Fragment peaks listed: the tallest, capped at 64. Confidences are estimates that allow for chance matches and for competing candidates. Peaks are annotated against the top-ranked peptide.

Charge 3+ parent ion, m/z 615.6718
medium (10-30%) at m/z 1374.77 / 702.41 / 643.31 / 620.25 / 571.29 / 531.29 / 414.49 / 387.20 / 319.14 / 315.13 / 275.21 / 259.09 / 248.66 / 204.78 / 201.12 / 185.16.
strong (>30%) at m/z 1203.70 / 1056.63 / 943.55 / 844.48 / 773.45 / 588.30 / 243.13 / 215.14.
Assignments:
y2: 275.21
y6: 702.41
y7: 773.45
y8: 844.48
y9: 943.55
y10: 1056.63
y11: 1203.70
y13: 1374.77
b2: 243.13
a2: 215.14
EE internal: 259.09
ANE internal: 315.13
GNF internal: 319.14
Assignment: IEEVGNFLVAANEALKK 99%
Mods: none
Formula: C83H137N21O26
Explained intensity: 75%
Cleavages seen: 9 of 16
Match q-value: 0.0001
Source protein: Multifunctional fusion protein (secDF, A5FHP4)
Residues: 244-260
Measured neutral mass: 1843.994 Da
Stretches of unproven order: I1-E2, E3-V4, G5-N6, N12-L15

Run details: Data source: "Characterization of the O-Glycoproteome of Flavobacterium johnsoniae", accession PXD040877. This one is from Flavobacterium johnsoniae UW101. Sample details: strain: UW101; material: soluble fraction; extract: SDS-PAGE gel bands, trypsin digest. Cleavage enzyme: trypsin. The instrument was Orbitrap Fusion Lumos.